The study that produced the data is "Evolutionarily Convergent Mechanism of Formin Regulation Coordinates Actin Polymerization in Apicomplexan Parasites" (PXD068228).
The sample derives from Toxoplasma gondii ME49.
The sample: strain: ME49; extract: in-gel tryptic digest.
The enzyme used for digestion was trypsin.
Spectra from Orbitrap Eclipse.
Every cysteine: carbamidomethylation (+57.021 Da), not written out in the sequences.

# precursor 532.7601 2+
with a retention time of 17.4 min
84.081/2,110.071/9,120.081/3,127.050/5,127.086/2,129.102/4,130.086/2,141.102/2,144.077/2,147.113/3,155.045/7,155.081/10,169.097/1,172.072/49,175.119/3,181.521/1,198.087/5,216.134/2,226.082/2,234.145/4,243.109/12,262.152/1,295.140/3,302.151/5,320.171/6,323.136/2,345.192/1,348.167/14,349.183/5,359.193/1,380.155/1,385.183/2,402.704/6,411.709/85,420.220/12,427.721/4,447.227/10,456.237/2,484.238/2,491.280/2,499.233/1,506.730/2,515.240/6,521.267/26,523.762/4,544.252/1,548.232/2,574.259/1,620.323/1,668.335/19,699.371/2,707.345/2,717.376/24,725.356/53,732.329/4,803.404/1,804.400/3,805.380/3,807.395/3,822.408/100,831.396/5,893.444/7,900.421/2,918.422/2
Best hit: GNAPGFTASSR
Probability correct: 99%
Theoretical neutral mass: 1063.5047 Da
Mass error: +0.9 ppm
Cleavages seen: 9 of 10
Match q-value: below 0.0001
Species: Toxoplasma gondii
Precursor neutral mass: 1063.506 Da
Peak identities: 822.408 y8; 411.709 y8^2; 725.356 y7; 172.072 b2; 521.267 y5; 668.335 y6; 420.220 y4; 243.109 b3; 447.227 y9^2; 155.081 internal PG; 155.045 b2-NH3; 893.444 y9; 402.704 y8-H2O^2; 349.183 y3; 302.151 internal PGF; 805.380 y8-NH3; 804.400 y8-H2O; 120.081 immonium F; 175.119 y1; 707.345 y7-H2O; 226.082 b3-NH3; 127.086 internal PG-CO; 141.102 internal AP-CO; 144.077 a2; 323.136 b4-NH3; 169.097 internal AP; 380.155 b5-NH3; 262.152 y2; 544.252 b6